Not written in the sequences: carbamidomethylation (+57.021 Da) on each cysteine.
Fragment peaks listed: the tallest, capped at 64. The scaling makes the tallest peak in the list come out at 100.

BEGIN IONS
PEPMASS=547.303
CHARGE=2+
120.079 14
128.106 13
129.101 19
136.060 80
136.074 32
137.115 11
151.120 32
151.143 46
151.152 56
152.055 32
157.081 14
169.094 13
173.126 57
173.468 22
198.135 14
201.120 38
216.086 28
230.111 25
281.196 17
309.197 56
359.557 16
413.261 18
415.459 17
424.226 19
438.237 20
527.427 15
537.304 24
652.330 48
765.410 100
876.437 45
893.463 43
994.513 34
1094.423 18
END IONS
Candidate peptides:
1. VTQLDLDGPK(+8)	0.99
Modifications: a heavy SILAC label on K10
Calculated monoisotopic mass: 1092.5906 Da
Intensity explained: 50%
Cleavages seen: 7 of 9
Protein match: 28 kDa heat- and acid-stable phosphoprotein (PDAP1, Q13442)
Location: 96-105
Protein's organism: Homo sapiens
Annotated peaks:
309.197  y3
424.226  y4
537.304  y5
652.330  y6
765.410  y7
893.463  y8
994.513  y9
201.120  b2
137.115  y1-H2O
876.437  y8-NH3
438.237  y8-H2O(2+)
173.126  a2
230.111  internal TQ

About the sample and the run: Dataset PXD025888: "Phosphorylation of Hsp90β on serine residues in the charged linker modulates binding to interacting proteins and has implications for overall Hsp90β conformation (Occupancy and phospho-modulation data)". Species sampled: Homo sapiens. MS used: Orbitrap Fusion.